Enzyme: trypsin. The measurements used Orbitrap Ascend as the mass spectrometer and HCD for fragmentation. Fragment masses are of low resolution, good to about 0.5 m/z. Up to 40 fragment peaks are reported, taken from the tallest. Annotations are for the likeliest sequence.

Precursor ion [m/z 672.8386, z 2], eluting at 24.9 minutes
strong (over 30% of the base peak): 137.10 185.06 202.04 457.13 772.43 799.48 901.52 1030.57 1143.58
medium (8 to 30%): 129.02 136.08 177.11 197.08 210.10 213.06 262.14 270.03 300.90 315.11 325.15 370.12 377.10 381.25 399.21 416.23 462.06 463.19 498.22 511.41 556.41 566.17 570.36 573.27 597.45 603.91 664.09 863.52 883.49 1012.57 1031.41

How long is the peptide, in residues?
Residues: 12.

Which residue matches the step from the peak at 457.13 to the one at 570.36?
The peaks are 113.23 apart, matching leucine or isoleucine (L/I) with residue mass 113.08.

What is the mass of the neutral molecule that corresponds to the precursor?
With 1.00728 as the proton mass, (m/z − 1.00728) × 2 = 1343.663 Da.

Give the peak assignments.
137.10 [y1-H2O] | 185.06 [b2-NH3] | 202.04 [b2] | 315.11 [b3] | 370.12 [y3] | 416.23 [a4] | 457.13 [y4] | 570.36 [y5] | 573.27 [b5] | 664.09 [precursor-H2O 2+] | 772.43 [y7] | 883.49 [y8-H2O] | 901.52 [y8] | 1012.57 [y9-H2O] | 1030.57 [y9] | 1031.41 [y9 iso1] | 1143.58 [y10]

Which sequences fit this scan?
- SNIEETTISSQK(+8) | 99%

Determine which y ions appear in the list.
y3, y4, y5, y7, y8, y9 and y10.

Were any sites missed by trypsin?
It has none.

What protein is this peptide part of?
Alpha-internexin (INA, Q16352), residues 487 to 498.

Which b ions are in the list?
b2, b3 and b5.